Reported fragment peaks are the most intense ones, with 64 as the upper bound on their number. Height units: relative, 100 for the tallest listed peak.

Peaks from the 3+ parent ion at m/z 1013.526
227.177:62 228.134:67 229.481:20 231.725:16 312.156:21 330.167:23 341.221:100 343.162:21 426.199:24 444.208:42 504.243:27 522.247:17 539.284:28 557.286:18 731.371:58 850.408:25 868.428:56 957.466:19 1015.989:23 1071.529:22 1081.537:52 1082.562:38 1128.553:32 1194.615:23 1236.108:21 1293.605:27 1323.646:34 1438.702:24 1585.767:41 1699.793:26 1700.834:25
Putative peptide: LINLDTINLDTLNFDEINVHNINNEK [near certain, 99%]
PTMs: none
Calculated mass: 3037.5356 Da
Explained intensity: 74%
Neutral mass: 3037.556 Da
Residues whose order the peaks leave open: L4-I7, L9-D10, T11-L12, D15-E16, N18-V19, N21-I22, N23-K26
Fragment assignments: 227.177 [b2], 228.134 [internal-IN], 312.156 [internal-LDT-H2O], 330.167 [internal-LDT], 341.221 [b3], 343.162 [internal-NLD], 426.199 [y7-NH3++], 444.208 [internal-NLDT], 504.243 [y4], 731.371 [y6], 850.408 [y14++], 868.428 [y7], 957.466 [y16++], 1071.529 [y18++], 1081.537 [y9], 1128.553 [y19++], 1194.615 [y10], 1438.702 [y12], 1585.767 [y13], 1699.793 [y14]

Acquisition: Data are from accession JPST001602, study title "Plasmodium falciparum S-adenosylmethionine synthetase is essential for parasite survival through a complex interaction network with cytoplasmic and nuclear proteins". Experimental condition: organism: Plasmodium falciparum; strain: NF54; extract: streptavidin pull-down of biotinylated proteins; method: nanoLC-MS/MS Orbitrap Exploris 480 DDA positive mode. The digestion used trypsin. Fragmentation | HCD.